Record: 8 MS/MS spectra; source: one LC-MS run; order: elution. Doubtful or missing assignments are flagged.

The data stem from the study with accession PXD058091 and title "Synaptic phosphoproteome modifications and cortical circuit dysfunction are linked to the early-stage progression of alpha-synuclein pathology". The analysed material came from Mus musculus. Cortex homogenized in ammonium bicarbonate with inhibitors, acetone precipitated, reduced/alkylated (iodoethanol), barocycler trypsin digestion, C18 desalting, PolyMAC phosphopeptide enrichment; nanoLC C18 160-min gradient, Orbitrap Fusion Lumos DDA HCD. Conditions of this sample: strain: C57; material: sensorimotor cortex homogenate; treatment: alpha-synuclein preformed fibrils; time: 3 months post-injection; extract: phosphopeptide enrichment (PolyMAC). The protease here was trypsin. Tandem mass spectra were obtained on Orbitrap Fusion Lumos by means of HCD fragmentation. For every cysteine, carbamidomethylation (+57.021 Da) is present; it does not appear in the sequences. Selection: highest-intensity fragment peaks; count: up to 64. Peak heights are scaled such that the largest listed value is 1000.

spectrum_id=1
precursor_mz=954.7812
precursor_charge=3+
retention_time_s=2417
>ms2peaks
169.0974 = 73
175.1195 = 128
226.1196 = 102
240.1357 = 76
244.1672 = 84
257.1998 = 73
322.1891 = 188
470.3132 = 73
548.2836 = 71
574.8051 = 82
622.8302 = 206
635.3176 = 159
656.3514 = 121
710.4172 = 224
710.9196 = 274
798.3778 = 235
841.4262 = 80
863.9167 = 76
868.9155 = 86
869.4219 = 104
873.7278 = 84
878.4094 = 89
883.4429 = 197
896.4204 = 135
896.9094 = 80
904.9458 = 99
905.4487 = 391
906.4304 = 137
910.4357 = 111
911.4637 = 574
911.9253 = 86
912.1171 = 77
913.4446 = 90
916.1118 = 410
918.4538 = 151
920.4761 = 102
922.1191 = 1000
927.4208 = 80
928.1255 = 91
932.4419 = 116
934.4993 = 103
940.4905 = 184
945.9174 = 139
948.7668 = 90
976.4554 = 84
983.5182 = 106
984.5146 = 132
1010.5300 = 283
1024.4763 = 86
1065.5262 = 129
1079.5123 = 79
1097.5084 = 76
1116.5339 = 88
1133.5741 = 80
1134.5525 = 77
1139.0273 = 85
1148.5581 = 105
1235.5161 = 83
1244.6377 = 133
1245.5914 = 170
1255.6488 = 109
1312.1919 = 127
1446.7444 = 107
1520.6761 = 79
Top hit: KKNVTES[+79.9663]SSFSGGDNPHVLYSPEFR
Assignment confidence: very low, 25%
Other candidates: KKNVTESS[+79.9663]SFSGGDNPHVLYSPEFR, very low, 25%; KKNVTESSS[+79.9663]FSGGDNPHVLYSPEFR, very low, 20%; KKNVTESSSFS[+79.9663]GGDNPHVLYSPEFR, very low, 20%
Same sequence; the site is what is uncertain.
Fragment ions for the leading candidate:
prec-98^3: 922.12
y7: 911.46
y8: 1010.53
y6: 798.38
y10^2: 622.83
y2: 322.19
y5: 635.32
y10: 1244.64
b20-98^2: 1065.53
y1: 175.12
y3^2: 226.12
prec-18^3: 948.77
b19-17^2: 1024.48
b15-98: 1520.68
y20-98^2: 1097.51
b4: 470.31
b2: 257.20
y4: 548.28

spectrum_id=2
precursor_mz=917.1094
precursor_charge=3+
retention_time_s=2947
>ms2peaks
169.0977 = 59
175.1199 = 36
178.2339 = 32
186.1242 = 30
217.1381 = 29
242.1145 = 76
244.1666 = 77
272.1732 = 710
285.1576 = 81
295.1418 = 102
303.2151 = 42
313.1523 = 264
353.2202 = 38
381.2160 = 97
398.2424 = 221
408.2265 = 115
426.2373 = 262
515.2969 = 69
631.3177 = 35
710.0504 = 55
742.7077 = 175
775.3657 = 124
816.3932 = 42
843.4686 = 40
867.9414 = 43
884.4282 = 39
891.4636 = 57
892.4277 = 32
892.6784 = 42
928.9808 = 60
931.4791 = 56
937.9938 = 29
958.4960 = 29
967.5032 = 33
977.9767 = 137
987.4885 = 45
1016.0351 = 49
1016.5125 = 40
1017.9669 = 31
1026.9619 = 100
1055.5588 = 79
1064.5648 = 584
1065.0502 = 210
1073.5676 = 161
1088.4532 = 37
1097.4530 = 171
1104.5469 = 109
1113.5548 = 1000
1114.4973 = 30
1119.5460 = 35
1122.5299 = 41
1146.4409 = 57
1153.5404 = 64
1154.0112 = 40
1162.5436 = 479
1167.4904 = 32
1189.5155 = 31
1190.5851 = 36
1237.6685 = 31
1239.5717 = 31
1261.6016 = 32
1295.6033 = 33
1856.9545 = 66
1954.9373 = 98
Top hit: SGPALPPEGTLARS[+79.9663]PS[+79.9663]IDSIQKDPR
Assignment confidence: fairly high, 85%
Formula: C111H187N33O44P2; Share of listed intensity explained: 54%; Bond coverage: 8 of 24
Fragment ions:
y20-98^2: 1113.55
y2: 272.17
y20^2: 1162.54
b4: 313.15
b5: 426.24
a5: 398.24
b12-18: 1073.57
b5-18: 408.23
b4-18: 295.14
a4: 285.16
b3: 242.11
y4: 515.30
y20-18^2: 1153.54
internal-PA: 169.10
y7: 843.47
b23-98^2: 1190.59
y1: 175.12
b23^2: 1239.57
y11-98: 1237.67
y8: 958.50

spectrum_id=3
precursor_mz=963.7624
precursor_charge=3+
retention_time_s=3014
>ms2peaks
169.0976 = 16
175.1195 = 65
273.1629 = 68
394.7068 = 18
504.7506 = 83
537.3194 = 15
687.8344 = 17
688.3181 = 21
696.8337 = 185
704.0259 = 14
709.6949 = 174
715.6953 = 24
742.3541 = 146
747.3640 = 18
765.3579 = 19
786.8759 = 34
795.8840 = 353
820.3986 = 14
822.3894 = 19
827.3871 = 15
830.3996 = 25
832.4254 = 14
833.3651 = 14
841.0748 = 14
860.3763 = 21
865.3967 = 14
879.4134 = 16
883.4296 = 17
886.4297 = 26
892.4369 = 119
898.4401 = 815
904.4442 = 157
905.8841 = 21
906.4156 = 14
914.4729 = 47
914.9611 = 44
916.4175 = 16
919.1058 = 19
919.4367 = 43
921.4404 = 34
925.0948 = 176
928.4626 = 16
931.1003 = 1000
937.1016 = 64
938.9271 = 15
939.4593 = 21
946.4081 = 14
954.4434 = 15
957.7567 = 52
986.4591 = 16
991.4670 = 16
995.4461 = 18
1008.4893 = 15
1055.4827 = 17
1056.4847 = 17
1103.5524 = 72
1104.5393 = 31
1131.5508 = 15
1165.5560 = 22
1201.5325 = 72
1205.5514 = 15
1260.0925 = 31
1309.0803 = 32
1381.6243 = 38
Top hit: [-17.0265]-QSLGES[+79.9663]PRTLS[+79.9663]PTPSAEGYQDVRDR
Assignment confidence: low, 45%
Other candidates: [-17.0265]-QS[+79.9663]LGESPRTLS[+79.9663]PTPSAEGYQDVRDR, low, 40%
Same sequence; the site is what is uncertain.
Fragment ions for the leading candidate:
prec-98^3: 931.10
y14^2: 795.88
y12^2: 696.83
y8^2: 504.75
b11-98: 1201.53
y4^2: 273.16
y1: 175.12
prec-18^3: 957.76
b9-98: 921.44
y14-18^2: 786.88
b24-98^2: 1309.08
y15-98^2: 830.40
y12-17^2: 688.32
y6^2: 394.71
y13^2: 747.36
y12-18^2: 687.83
y8-17: 991.47
y17^2: 986.46
y8: 1008.49
b8-98: 820.40

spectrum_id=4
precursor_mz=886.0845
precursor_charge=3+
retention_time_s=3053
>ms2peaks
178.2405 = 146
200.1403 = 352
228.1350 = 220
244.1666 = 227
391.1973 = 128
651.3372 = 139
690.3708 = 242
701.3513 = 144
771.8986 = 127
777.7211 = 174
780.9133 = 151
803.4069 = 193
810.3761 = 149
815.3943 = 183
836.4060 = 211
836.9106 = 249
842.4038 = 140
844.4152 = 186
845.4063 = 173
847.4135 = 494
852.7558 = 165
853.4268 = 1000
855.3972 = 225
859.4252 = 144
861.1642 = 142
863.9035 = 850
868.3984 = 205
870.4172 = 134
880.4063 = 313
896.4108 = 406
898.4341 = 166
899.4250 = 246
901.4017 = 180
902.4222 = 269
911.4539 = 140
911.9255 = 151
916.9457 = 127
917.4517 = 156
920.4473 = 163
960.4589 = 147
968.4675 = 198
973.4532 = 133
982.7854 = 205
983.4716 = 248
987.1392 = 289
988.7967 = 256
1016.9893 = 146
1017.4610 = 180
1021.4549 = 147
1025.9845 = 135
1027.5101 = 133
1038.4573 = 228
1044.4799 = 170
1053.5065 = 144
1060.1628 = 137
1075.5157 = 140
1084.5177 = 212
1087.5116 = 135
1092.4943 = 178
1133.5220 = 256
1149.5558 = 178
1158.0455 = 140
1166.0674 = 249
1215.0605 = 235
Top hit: NLYNTMKPSNLDNLHYNVNS[+79.9663]PK
Assignment confidence: fairly high, 90%
Formula: C112H175N32O39PS; Share of listed intensity explained: 41%; Bond coverage: 8 of 21
Fragment ions:
prec-98^3: 853.43
b7-18: 847.41
y15^2: 896.41
a2: 200.14
prec-17^3: 880.41
y19^2: 1133.52
y20-98^2: 1166.07
y20^2: 1215.06
y8: 1038.46
y2: 244.17
b2: 228.14
y19-98^2: 1084.52
y7-98: 803.41
y17-17^2: 1017.46
y20^3: 810.38
y16^2: 960.46
b17^2: 1016.99
b20-98^2: 1158.05
y16-98^2: 911.45
y17^2: 1025.98
y18-98^2: 1027.51
b3: 391.20

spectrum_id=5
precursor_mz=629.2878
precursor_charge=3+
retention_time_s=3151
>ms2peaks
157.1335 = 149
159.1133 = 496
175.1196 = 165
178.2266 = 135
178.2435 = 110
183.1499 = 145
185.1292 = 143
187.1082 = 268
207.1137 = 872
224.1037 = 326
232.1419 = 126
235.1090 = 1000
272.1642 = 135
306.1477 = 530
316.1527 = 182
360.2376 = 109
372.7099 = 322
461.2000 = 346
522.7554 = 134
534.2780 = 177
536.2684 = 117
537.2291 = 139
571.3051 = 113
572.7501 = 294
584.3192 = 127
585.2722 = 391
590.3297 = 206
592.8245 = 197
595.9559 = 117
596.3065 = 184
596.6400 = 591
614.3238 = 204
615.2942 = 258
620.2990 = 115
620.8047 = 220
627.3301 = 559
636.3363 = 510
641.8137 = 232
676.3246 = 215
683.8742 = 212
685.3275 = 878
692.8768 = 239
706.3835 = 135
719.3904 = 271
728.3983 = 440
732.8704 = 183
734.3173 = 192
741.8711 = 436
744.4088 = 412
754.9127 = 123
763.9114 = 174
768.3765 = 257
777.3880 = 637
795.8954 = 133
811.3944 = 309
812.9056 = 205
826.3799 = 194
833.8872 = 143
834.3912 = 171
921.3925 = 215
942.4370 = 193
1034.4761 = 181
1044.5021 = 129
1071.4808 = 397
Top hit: YAALSLS[+79.9663]ETS[+79.9663]LTEKGR
Assignment confidence: low, 45%
Other candidates: YAALSLS[+79.9663]ET[+79.9663]SLTEKGR, very low, 35%; YAALSLSET[+79.9663]S[+79.9663]LTEKGR, very low, 15%
Same sequence; the site is what is uncertain.
Fragment ions for the leading candidate:
b2: 235.11
y12-98^2: 685.33
a2: 207.11
y14-98^2: 777.39
b3: 306.15
y13-98^2: 741.87
y10-98^2: 585.27
y11-98^2: 641.81
y5: 590.33
y15-98^2: 812.91
y14^2: 826.38
y12^2: 734.32
y1: 175.12
internal-ALS: 272.16
y2: 232.14
y3: 360.24

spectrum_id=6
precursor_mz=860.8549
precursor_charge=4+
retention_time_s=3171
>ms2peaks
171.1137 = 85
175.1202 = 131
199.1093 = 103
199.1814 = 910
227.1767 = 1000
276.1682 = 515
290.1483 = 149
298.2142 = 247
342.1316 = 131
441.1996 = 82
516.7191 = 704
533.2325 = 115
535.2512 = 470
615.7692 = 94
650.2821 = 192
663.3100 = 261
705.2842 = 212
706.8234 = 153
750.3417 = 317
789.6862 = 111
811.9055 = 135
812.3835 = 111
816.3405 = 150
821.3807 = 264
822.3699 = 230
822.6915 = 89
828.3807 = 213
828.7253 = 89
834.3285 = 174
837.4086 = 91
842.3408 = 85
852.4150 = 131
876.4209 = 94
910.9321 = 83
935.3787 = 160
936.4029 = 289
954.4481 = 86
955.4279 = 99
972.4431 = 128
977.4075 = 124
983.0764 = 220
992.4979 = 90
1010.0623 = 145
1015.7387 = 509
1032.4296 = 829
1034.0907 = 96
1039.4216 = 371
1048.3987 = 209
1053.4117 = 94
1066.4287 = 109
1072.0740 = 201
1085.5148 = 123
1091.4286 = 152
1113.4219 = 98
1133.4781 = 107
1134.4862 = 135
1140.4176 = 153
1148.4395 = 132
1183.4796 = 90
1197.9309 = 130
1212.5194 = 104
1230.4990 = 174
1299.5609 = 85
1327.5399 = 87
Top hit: LLAPEDVKQS[+79.9663]PDEFCHS[+79.9663]DFEDASQGSDTR
Assignment confidence: fairly high, 90%
Formula: C137H208N38O60P2S; Share of listed intensity explained: 44%; Bond coverage: 13 of 28
Fragment ions:
b2: 227.18
a2: 199.18
y2: 276.17
y5: 535.25
y7: 750.34
y9: 936.40
y8: 821.38
y6: 663.31
b3: 298.21
b17^3: 705.28
y26^3: 1048.40
y27^3: 1072.07
y19^2: 1140.42
y19-98^2: 1091.43
y1: 175.12
internal-PED: 342.13
y10^2: 533.23
y11: 1212.52
y12: 1327.54
internal-PEDV: 441.20

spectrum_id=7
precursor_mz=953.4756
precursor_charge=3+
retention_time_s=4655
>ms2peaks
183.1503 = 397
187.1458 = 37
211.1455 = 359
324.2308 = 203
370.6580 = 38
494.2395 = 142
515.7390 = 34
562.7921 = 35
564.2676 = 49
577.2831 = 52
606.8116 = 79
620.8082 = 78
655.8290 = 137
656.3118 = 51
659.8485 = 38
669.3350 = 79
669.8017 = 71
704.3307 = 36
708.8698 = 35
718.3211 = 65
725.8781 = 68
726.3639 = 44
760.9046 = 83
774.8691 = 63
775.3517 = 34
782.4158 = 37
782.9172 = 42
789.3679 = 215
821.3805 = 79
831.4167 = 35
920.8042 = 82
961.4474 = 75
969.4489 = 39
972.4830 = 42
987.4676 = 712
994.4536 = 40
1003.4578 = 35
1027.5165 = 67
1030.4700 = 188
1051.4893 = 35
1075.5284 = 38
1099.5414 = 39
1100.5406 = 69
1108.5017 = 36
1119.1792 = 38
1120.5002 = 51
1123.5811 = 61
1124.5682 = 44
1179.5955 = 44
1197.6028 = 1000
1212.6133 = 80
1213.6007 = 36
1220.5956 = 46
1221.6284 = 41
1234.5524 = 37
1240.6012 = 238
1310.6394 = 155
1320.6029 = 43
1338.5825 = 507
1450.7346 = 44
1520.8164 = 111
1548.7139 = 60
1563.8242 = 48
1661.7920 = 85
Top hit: LTQDSRMES[+79.9663]PIPILPLPTPDAETEK
Assignment confidence: fairly high, 90%
Formula: C121H201N30O45PS; Share of listed intensity explained: 78%; Bond coverage: 9 of 24
Fragment ions:
y11: 1197.60
y9: 987.47
b11: 1338.58
internal-PI-28: 183.15
internal-PI: 211.15
b11-98: 1240.60
y7: 789.37
internal-IPI: 324.23
b9-98: 1030.47
y9^2: 494.24
y14: 1520.82
b14: 1661.79
y14^2: 760.90
prec-98^3: 920.80
b12-98^2: 669.34
b11-98^2: 620.81
b8: 961.45
b11^2: 669.80
y10: 1100.54
b13-98^2: 725.88
b12^2: 718.32
b13^2: 774.87
b13: 1548.71
y5: 577.28
b10-98^2: 564.27
b14-98: 1563.82
y11-18: 1179.60
b13-98: 1450.73
b14-98^2 isotope: 782.92
y9-18: 969.45
b19-17^2: 1075.53
a2: 187.15
b14-98^2: 782.42
b14^2: 831.42
b9-98^2: 515.74

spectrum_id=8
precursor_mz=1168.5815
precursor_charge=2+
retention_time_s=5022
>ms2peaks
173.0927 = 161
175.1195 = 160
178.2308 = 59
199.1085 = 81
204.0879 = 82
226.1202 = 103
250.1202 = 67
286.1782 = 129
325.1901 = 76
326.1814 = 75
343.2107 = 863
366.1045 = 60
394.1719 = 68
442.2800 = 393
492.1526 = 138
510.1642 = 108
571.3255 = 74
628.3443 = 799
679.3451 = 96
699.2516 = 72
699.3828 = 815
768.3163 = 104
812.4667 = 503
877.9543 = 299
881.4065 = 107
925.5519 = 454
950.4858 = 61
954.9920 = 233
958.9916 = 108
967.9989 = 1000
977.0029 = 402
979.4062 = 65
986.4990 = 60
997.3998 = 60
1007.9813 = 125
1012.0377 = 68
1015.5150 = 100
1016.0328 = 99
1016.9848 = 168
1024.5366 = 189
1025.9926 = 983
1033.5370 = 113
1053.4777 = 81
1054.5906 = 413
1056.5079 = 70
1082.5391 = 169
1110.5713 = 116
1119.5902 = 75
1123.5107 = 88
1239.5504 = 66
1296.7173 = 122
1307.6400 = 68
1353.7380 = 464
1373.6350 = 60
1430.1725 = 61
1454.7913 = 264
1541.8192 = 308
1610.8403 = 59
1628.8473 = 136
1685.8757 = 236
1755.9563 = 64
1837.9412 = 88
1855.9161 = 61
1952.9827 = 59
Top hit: TALPTS[+79.9663]GSSTGELELLAGEVPAR
Assignment confidence: fairly high, 90%
Other candidates: TALPT[+79.9663]SGSSTGELELLAGEVPAR, very low, 5%
Same sequence; the site is what is uncertain.
Formula: C96H163N26O39P; Share of listed intensity explained: 69%; Bond coverage: 17 of 22
Fragment ions for the leading candidate:
y20^2: 1025.99
y3: 343.21
y7: 699.38
y6: 628.34
y8: 812.47
y13: 1353.74
y9: 925.55
y10: 1054.59
y20-98^2: 977.00
y4: 442.28
y15: 1541.82
y18-98^2: 877.95
y14: 1454.79
y17: 1685.88
y21^2: 1082.54
y20-18^2: 1016.98
b2: 173.09
y1: 175.12
y16: 1628.85
b3: 286.18
y12: 1296.72
y21-98^2: 1033.54
internal-PTS[+79.9663]GS: 510.16
internal-PT: 199.11
y3-17: 326.18
prec-98^2: 1119.59
y5: 571.33
internal-PTS[+79.9663]: 366.10
b17-98: 1610.84
y20-98: 1952.98